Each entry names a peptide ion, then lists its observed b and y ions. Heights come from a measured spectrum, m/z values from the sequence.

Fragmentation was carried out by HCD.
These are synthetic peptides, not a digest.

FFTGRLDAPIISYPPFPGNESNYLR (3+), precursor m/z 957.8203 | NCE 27
1481.7787 = 18 b_13 | 1390.6750 = 33 y_12 | 1318.7155 = 4 b_12 | 1293.6222 = 11 y_11 | 1231.6833 = 2 b_11 | 1196.5695 = 2 y_10 | 1118.5994 = 6 b_10 | 1049.5011 = 12 y_9 | 952.4483 = 1 y_8 | 908.4625 = 6 b_8
837.4254 = 3 b_7 | 777.3728 = 2 y_13²⁺ | 695.8411 = 100 y_12²⁺ | 659.8613 = 3 b_12²⁺ | 652.3413 = 2 y_5 | 647.3148 = 2 y_11²⁺ | 616.3453 = 2 b_11²⁺ | 598.7884 = 2 y_10²⁺ | 559.8033 = 3 b_10²⁺ | 525.2542 = 6 y_9²⁺
503.2613 = 6 b_9²⁺ | 295.1441 = 1 b_2 | 175.1190 = 2 y_1

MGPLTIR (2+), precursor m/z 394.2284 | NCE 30
656.4090 = 100 y_6 | 599.3875 = 42 y_5 | 502.3347 = 48 y_4 | 389.2507 = 51 y_3 | 328.7081 = 4 y_6²⁺ | 300.1974 = 60 y_5²⁺ | 288.2030 = 6 y_2 | 286.1220 = 6 b_3 | 189.0692 = 9 b_2 | 175.1190 = 10 y_1

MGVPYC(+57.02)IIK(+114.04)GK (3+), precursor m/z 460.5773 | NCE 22
832.4709 = 11 y_6 | 821.3685 = 19 b_7 | 708.2844 = 38 b_6 | 672.4403 = 47 y_5 | 624.8421 = 11 y_10²⁺ | 596.3314 = 6 y_9²⁺ | 559.3562 = 100 y_4 | 548.2537 = 21 b_5 | 546.7972 = 100 y_8²⁺ | 446.2722 = 59 y_3
416.7391 = 8 y_6²⁺ | 385.1904 = 10 b_4 | 336.7238 = 5 y_5²⁺ | 288.1376 = 9 b_3 | 280.1818 = 10 y_4²⁺ | 204.1343 = 14 y_2 | 189.0692 = 18 b_2 | 147.1128 = 6 y_1

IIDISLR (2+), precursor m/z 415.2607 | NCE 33
716.4301 = 30 y_6 | 603.3461 = 100 y_5 | 488.3191 = 36 y_4 | 375.2350 = 9 y_3 | 342.2024 = 3 b_3 | 288.2030 = 3 y_2 | 227.1754 = 6 b_2 | 175.1190 = 18 y_1

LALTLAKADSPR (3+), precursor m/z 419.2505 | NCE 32
958.5316 = 18 y_9 | 857.4839 = 30 y_8 | 744.3999 = 91 y_7 | 673.3628 = 69 y_6 | 571.8300 = 32 y_11²⁺ | 545.2678 = 100 y_5 | 536.3115 = 34 y_10²⁺ | 479.7694 = 66 y_9²⁺ | 474.2307 = 29 y_4 | 429.2456 = 37 y_8²⁺
399.2602 = 7 b_4 | 372.7036 = 35 y_7²⁺ | 359.2037 = 72 y_3 | 337.1850 = 28 y_6²⁺ | 298.2125 = 2 b_3 | 272.1717 = 9 y_2 | 185.1284 = 65 b_2 | 175.1190 = 9 y_1

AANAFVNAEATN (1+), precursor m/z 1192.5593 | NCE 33
959.4581 = 2 b_10 | 888.4210 = 4 b_9 | 759.3784 = 19 b_8 | 718.3366 = 1 y_7 | 688.3413 = 10 b_7 | 574.2984 = 22 b_6 | 505.2253 = 2 y_5 | 475.2299 = 56 b_5 | 434.1881 = 3 y_4 | 328.1616 = 100 b_4
257.1244 = 81 b_3 | 234.1084 = 12 y_2 | 143.0815 = 5 b_2 | 133.0608 = 8 y_1

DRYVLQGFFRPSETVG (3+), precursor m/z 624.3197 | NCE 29
1096.5422 = 2 y_10 | 898.4600 = 2 b_15²⁺ | 892.4523 = 3 y_8 | 848.9257 = 100 b_14²⁺ | 832.4312 = 6 b_7 | 798.4019 = 37 b_13²⁺ | 775.4097 = 4 b_6 | 745.3839 = 1 y_7 | 733.8806 = 2 b_12²⁺ | 647.3511 = 8 b_5
641.8382 = 7 b_10²⁺ | 534.2671 = 8 b_4 | 490.2534 = 1 b_8²⁺ | 416.7192 = 3 b_7²⁺ | 388.2085 = 4 b_6²⁺ | 324.1792 = 2 b_5²⁺ | 175.1077 = 10 y_2

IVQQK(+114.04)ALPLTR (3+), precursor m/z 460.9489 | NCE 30
912.5625 = 1 y_7 | 782.4519 = 7 b_6 | 711.4148 = 1 b_5 | 670.4246 = 9 y_6 | 634.3777 = 1 y_10²⁺ | 599.3875 = 10 y_5 | 486.3035 = 100 y_4 | 469.2769 = 7 b_4 | 456.7849 = 1 y_7²⁺ | 389.2507 = 7 y_3
341.2183 = 4 b_3 | 276.1666 = 4 y_2 | 243.6554 = 19 y_4²⁺ | 213.1598 = 9 b_2 | 175.1190 = 5 y_1

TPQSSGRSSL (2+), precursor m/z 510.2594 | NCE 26
918.4639 = 5 y_9 | 821.4112 = 34 y_8 | 693.3526 = 45 y_7 | 606.3206 = 19 y_6 | 519.2885 = 10 y_5 | 459.7356 = 100 y_9²⁺ | 444.7121 = 4 b_9²⁺ | 414.1983 = 6 b_4 | 411.2092 = 13 y_8²⁺ | 327.1663 = 3 b_3
199.1077 = 13 b_2 | 132.1019 = 3 y_1